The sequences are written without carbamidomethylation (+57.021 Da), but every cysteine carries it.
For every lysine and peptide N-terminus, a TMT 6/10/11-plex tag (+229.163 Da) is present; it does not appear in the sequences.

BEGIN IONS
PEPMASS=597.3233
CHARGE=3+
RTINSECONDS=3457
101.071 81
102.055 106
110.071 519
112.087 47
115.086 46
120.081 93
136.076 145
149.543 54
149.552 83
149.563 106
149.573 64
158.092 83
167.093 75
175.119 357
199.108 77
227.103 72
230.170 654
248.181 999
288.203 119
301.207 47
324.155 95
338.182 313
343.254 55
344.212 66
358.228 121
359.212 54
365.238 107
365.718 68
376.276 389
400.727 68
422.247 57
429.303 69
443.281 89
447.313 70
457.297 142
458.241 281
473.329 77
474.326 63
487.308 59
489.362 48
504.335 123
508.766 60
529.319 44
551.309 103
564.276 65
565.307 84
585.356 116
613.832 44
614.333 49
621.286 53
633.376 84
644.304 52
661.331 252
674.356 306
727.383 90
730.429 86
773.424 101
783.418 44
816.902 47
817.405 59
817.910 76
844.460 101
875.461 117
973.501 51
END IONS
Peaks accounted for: y1 376.276, y2 504.335, y3 633.376, y4 730.429, y4²⁺ 365.718, b1 359.212, b4 674.356, b5 773.424, b6 844.460, b7 973.501, y2-NH3 487.308, imm Q 101.071, imm E 102.055, whole tag 230.170
Call: EVTDVAESPEQK (99%)
PTMs: only the fixed ones | Molecular formula: C71[13C]8H130N16[15N]2O28 | Calculated monoisotopic mass: 1788.9511 Da | Precursor neutral mass: 1788.948 Da
Likely co-fragmented peptide: LGERDDTIPPEYR, charge 3, m/z 597.31; its peaks: y1 175.119, y2 338.182, b3 529.319, y4 564.276, y5 661.331, y7 875.461

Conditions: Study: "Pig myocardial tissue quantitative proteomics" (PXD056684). The specimen is from Sus scrofa domesticus. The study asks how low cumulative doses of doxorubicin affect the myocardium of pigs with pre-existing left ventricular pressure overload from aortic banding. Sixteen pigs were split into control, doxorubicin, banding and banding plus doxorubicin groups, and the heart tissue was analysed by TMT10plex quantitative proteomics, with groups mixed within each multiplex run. The peptides come from proteins digested with trypsin. MS2 spectra: HCD, acquired on Orbitrap Fusion.